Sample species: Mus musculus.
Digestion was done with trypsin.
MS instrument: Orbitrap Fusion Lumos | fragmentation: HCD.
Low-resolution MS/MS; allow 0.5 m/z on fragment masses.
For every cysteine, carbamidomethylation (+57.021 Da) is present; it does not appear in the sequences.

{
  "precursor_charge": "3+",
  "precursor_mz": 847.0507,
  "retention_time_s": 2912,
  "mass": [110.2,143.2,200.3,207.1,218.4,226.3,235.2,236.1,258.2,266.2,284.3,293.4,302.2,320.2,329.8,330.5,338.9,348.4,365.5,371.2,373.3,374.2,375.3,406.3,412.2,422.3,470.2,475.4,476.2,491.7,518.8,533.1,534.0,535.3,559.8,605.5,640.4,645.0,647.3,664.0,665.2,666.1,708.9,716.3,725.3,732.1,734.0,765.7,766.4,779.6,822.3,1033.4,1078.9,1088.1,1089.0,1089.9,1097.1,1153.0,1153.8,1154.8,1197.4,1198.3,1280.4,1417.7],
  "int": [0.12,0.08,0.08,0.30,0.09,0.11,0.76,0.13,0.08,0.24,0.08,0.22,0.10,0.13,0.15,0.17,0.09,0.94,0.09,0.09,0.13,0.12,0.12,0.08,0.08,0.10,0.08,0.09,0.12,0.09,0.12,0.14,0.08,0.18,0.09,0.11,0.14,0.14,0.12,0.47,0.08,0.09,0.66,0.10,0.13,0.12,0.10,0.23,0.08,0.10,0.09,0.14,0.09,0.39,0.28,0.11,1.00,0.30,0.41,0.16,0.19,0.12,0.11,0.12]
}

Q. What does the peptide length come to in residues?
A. 20 amino acid residues.

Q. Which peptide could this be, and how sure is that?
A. M[+15.9949]SIQEYELIHQDKEDESCLR
Posterior probability: 99%

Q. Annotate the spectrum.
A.
| m/z | ion |
|---|---|
| 348.4 | b3 |
| 235.2 | b2 |
| 708.9 | y11²⁺ |
| 1153.0 | y18²⁺ |
| 207.1 | a2 |
| 765.7 | y12²⁺ |
| 535.3 | y4 |
| 640.4 | y10²⁺ |
| 320.2 | a3 |
| 647.3 | y5-NH3 |
| 110.2 | immonium H |
| 518.8 | y8²⁺ |
| 476.2 | b4 |
| 605.5 | b5 |
| 779.6 | y6 |
| 822.3 | y13²⁺ |

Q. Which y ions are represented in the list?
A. y4, y6, y8, y10, y11, y12, y13 and y18.

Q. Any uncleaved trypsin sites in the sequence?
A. 1 left uncut: after K13.

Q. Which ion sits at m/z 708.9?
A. m/z 708.9 corresponds to y11²⁺, i.e. the last 11 residues (HQDKEDESCLR), charge 2+.